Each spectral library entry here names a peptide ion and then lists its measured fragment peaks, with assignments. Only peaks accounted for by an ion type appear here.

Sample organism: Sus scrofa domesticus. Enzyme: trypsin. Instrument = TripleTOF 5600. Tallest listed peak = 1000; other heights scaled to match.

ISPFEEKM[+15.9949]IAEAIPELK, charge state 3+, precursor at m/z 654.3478
120.08 <344> = immonium F
129.10 <183> = y1-H2O
173.13 <134> = a2
201.12 <167> = b2
260.20 <227> = y2
340.19 <169> = internal IPE
374.17 <90> = internal PFE
486.29 <1000> = y4
503.22 <140> = internal PFEE
599.38 <116> = y5
631.31 <127> = internal PFEEK
670.41 <188> = y6
758.90 <104> = y13 2+
799.46 <469> = y7
870.50 <324> = y8
924.48 <121> = y16 2+
983.59 <123> = y9
1130.63 <71> = y10
1387.76 <71> = y12
1663.88 <156> = y14
1696.93 <78> = y15-CH4SO
1760.92 <358> = y15
ID confidence: almost certain

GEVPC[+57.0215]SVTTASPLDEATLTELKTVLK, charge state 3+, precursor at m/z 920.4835
187.07 <433> = b2
326.17 <408> = internal EVP
444.19 <233> = internal VPC[+57.0215]S
588.40 <204> = y5
627.30 <204> = internal PLDEAT
701.49 <204> = y6
830.53 <233> = y7
835.99 <375> = y15 2+
879.51 <350> = y16 2+
931.58 <1000> = y8
1044.67 <346> = y9
1065.58 <178> = y20 2+
1145.72 <458> = y10
1216.77 <375> = y11
1345.79 <293> = y12
1460.80 <545> = y13
2031.11 <285> = y19
2474.29 <473> = y23
ID confidence: almost certain